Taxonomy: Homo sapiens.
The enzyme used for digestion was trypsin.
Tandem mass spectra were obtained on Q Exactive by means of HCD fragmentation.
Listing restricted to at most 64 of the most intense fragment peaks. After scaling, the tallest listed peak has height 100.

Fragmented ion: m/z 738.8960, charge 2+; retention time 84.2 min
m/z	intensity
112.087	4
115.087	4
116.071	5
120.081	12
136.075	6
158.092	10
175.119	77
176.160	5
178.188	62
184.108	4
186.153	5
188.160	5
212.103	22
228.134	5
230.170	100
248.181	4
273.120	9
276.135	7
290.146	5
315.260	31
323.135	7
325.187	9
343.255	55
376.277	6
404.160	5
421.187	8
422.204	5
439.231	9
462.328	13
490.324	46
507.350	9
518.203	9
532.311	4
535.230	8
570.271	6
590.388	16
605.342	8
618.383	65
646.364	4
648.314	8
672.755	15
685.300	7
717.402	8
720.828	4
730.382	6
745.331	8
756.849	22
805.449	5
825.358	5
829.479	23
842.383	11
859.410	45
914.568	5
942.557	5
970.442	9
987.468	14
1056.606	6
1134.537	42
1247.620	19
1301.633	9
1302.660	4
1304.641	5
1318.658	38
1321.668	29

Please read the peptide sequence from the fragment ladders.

The precursor m/z of 738.8960 at charge 2+ translates to a neutral mass of 1475.777 Da.

Starting from water plus a proton (19.018), the y series reads from the C-terminus:
y1 175.119: +156.101 = R
y2 290.146: +115.027 = D
y3 421.187: +131.041 = M
y4 535.230: +114.043 = N
y5 648.314: +113.084 = L/I
y7 859.410: +211.096 = a gap that could be N + P
y8 987.468: +128.058 = Q
y9 1134.537: +147.069 = F
Gap from the last y ion to MH+: 342.25 = L/I with the terminal +229.16

b series, reading in from the N-terminus, initial value a proton (1.007):
b1 343.255: +342.248 = L/I with the terminal +229.16
b2 490.324: +147.069 = F
b3 618.383: +128.059 = Q
b5 829.479: +211.096 = a gap that could be N + P
b6 942.557: +113.078 = L/I
b7 1056.606: +114.049 = N
End of the b ladder to MH+ - H2O: 402.17 = an unresolved gap

Together the steps give [TMT6plex]-LFQ{211.096}LNMDR, with each open stretch written as its mass. Leu and Ile weigh the same, so both are written L.

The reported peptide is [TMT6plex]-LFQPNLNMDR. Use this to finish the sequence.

PN weighs 211.096, for the gap of 211.096.
Whole peptide: calculated 1475.776 Da, measured 1475.777.

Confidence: secure, 99%
Labelled peaks:
immonium R-NH3: 112.087
immonium F: 120.081
y1-NH3: 158.092
y1: 175.119
int PN-CO: 184.108
int PN: 212.103
int NL: 228.134
whole tag: 230.170
y2-NH3: 273.120
int FQ: 276.135
y2: 290.146
a1: 315.260
int PNL: 325.187
b1: 343.255
y3-NH3: 404.160
y3: 421.187
int PNLN: 439.231
a2: 462.328
b2: 490.324
y4-NH3: 518.203
y4: 535.230
int PNLNM: 570.271
a3: 590.388
b3: 618.383
y5: 648.314
int PNLNMD: 685.300
precursor-NH3^2: 730.382
y6-NH3: 745.331
b5: 829.479
y7-NH3: 842.383
y7: 859.410
a6: 914.568
b6: 942.557
y8-NH3: 970.442
y8: 987.468
b7: 1056.606
y9: 1134.537